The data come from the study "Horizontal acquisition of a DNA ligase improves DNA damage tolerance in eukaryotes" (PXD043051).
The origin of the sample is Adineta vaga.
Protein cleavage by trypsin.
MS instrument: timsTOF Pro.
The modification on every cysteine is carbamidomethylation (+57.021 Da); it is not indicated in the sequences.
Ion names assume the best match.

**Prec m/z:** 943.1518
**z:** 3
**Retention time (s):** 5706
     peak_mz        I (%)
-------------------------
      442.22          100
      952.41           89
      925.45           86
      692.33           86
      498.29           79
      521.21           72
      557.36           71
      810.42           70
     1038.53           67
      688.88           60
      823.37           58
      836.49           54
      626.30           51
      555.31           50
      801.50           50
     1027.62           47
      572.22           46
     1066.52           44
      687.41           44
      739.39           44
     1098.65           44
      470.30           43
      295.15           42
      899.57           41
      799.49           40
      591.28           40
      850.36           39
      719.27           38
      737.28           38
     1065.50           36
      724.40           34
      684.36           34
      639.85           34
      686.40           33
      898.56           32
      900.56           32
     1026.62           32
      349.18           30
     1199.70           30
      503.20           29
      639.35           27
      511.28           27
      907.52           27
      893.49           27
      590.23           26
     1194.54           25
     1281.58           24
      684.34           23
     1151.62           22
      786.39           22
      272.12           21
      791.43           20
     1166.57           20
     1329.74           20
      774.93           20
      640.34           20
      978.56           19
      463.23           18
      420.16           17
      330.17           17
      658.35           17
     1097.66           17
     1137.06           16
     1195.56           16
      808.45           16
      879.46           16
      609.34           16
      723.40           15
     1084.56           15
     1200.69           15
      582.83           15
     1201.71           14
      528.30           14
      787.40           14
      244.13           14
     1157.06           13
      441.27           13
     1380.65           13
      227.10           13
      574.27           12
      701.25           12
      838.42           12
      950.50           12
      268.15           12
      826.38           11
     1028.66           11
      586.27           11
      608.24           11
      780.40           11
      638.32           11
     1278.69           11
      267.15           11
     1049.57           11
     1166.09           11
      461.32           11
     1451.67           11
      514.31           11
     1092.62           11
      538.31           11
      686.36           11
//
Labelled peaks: 349.18 is y3+; 463.23 is y4+; 591.28 is y5+; 692.33 is y6+; 823.37 is y7+; 952.41 is y8+; 1065.50 is y9+; 1194.54 is y10+; 1281.58 is y11+; 1380.65 is y12+; 1451.67 is y13+; 925.45 is y18++; 1137.06 is y23++; 272.12 is b3+; 498.29 is b5+; 555.31 is b6+; 723.40 is b8+; 836.49 is b9+; 907.52 is b10+; 978.56 is b11+; 1092.62 is b12+; 574.27 is y5-NH3+; 1157.06 is y24-NH3++; 244.13 is a3+; 470.30 is a5+; 330.17 is int. SEL
Possible peptides:
* N[+0.9840]GVILGPAIAANAGGVAVSELEMTQNSSR | 0.95
Backbone bonds with an ion: 19 of 28; Order not shown by the fragments: N1-V3, P7-A8, A13-V16, S27-R29